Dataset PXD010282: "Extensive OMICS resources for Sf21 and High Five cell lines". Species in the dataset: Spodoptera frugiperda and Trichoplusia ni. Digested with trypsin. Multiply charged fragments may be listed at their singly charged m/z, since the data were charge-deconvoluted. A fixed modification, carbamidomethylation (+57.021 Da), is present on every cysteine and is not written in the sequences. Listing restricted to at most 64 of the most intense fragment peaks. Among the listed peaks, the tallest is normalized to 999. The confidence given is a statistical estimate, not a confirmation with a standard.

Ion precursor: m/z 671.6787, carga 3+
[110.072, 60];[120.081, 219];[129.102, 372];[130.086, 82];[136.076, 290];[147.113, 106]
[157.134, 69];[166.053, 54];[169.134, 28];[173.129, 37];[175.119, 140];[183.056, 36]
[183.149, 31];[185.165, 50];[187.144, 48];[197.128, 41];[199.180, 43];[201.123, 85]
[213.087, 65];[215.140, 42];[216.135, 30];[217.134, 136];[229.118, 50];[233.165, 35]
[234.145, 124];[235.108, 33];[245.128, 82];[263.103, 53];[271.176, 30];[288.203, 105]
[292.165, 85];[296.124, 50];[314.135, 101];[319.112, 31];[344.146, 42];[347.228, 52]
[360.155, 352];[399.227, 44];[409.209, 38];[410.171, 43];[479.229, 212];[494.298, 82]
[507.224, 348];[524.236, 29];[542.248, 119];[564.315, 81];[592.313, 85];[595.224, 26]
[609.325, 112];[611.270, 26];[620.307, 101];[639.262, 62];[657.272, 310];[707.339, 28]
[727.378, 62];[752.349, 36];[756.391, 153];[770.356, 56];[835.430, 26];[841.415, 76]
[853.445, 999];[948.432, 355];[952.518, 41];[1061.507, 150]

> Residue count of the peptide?
17 residues long.

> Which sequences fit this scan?
YKPDTIDDIVPFDFISK - high

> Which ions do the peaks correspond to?
- y1, 147.113
- y2, 234.145
- y3, 347.228
- y4, 494.298
- y5, 609.325
- y6, 756.391
- y7, 853.445
- y8, 952.518
- b2, 292.165
- b8, 948.432
- b9, 1061.507
- y1-H2O, 129.102
- y1-NH3, 130.086
- y2-H2O, 216.135
- y7-H2O, 835.430
- int. VP-CO, 169.134
- int. IS-CO, 173.129
- int. TI-CO, 187.144
- int. VP, 197.128
- int. IS, 201.123
- int. PD, 213.087
- int. TI, 215.140
- int. PF-CO, 217.134
- int. ID, 229.118
- int. FD-CO, 235.108
- int. PF, 245.128
- int. FD, 263.103
- int. PDT-H2O, 296.124
- int. PDT, 314.135
- int. IDD, 344.146
- int. PFD, 360.155
- int. FDF, 410.171
- int. PFDF, 507.224
- int. PDTID, 542.248
- int. PFDFI, 620.307
- int. PDTIDD, 657.272
- int. PFDFIS, 707.339
- immonium F, 120.081
- immonium Y, 136.076

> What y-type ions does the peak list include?
y1, y2, y3, y4, y5, y6, y7 and y8.

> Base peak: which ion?
At m/z 853.445: y7, corresponding to the last 7 residues (PFDFISK), charge 1+.